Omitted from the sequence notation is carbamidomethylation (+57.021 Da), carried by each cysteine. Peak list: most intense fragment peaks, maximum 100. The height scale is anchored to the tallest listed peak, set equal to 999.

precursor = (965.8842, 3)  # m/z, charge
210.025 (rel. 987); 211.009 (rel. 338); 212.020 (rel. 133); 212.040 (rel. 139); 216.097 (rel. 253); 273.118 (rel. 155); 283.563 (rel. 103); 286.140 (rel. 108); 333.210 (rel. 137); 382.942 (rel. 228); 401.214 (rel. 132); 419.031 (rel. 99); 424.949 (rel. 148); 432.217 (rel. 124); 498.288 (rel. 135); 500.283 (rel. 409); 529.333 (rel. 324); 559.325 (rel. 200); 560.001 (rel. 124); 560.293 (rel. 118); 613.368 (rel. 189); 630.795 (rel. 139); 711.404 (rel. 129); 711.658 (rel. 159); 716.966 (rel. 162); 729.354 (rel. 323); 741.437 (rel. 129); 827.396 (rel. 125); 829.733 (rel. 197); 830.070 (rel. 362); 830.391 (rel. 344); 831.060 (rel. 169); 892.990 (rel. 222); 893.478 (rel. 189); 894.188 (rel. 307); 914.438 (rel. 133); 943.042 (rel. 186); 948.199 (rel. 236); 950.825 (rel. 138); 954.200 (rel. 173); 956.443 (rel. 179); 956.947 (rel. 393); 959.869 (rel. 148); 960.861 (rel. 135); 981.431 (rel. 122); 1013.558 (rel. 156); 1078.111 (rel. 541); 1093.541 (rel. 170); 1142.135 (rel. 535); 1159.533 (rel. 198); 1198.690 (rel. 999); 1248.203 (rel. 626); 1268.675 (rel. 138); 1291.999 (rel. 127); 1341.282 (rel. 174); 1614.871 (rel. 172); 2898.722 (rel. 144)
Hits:
* SQGKVLQATVVAVGSGSKGKGGEIQPVSVK (high, 90%)
Mods: none
Theoretical neutral mass: 2894.6189 Da
Share of listed intensity explained: 39%
Protein's organism: Homo sapiens
Assigned peaks: {"b2": 216.097, "b3": 273.118, "y3": 333.210, "b4": 401.214, "b10-NH3++": 498.288, "b5": 500.283, "y5": 529.333, "b6": 613.368, "b7": 741.437, "y19++": 892.990, "p-H2O+++": 959.869, "y10": 1013.558, "y23++": 1078.111, "y24++": 1142.135, "y12": 1198.690, "y26++": 1248.203, "y17": 1614.871}

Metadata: Species listed for the study: Homo sapiens and Mus musculus. Digestion was done with trypsin. The peptides were measured on Q Exactive.